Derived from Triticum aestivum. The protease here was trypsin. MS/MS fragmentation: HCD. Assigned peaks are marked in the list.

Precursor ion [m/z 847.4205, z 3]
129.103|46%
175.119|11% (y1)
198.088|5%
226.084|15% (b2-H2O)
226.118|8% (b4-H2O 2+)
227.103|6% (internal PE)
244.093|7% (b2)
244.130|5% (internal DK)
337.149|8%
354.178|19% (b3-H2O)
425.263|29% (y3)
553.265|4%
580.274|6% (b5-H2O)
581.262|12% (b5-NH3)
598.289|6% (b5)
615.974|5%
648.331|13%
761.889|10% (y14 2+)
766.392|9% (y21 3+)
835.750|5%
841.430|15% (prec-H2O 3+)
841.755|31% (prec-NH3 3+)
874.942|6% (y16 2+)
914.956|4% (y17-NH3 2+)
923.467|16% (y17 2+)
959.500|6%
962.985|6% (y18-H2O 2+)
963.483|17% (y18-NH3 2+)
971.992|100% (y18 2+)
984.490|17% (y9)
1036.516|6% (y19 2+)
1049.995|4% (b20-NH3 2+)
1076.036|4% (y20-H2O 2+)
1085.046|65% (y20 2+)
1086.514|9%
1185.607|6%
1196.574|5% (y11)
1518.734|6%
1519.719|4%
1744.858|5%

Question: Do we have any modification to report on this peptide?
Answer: The answer is no.

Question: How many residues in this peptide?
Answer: A total of 23 residues.

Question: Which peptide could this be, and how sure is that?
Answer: QDKPEPPPEGRLPDATQGSDHLR (0.99)